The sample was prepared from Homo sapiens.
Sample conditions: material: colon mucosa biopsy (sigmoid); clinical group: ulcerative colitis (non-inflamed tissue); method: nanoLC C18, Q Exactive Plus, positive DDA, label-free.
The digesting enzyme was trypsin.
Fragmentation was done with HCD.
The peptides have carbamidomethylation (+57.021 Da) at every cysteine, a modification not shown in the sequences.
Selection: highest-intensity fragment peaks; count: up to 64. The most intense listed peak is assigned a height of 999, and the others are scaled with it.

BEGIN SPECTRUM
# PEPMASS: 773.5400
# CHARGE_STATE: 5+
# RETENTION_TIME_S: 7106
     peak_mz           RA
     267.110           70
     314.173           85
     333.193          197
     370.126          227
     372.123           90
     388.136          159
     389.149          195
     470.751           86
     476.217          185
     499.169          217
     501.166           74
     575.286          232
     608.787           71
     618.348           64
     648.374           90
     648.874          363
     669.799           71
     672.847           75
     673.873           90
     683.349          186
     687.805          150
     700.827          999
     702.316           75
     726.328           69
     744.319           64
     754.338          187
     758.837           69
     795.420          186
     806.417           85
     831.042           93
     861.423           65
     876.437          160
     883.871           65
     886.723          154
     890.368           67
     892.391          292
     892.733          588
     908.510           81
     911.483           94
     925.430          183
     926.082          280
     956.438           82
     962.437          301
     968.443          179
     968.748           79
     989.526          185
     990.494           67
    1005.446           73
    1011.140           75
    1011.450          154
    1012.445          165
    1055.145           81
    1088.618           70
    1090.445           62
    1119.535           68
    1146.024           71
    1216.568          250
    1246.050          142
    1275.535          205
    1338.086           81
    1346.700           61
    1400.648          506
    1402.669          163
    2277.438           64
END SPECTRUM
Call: ALEEEEMEQVGQAEHLEEEHDPSPEEQDREWK picked at isotope +1
Confidence in the match: about even
Alternatives: ALEEEEMEQ(deam)VGQAEHLEEEHDPSPEEQDREWK (less likely)
Neutral mass: 3862.664 Da (M+1 peak)
Ions assigned (first sequence):
333.193 → y2+
861.423 → y6+
1216.568 → y9+
608.787 → y9++
1400.648 → y11+
700.827 → y11++
1338.086 → y22++
892.391 → y22+++
925.430 → y23+++
314.173 → b3+
370.126 → internal EEE-H2O
388.136 → internal EEE
389.149 → internal MEQ
892.733 → y22+++ isotope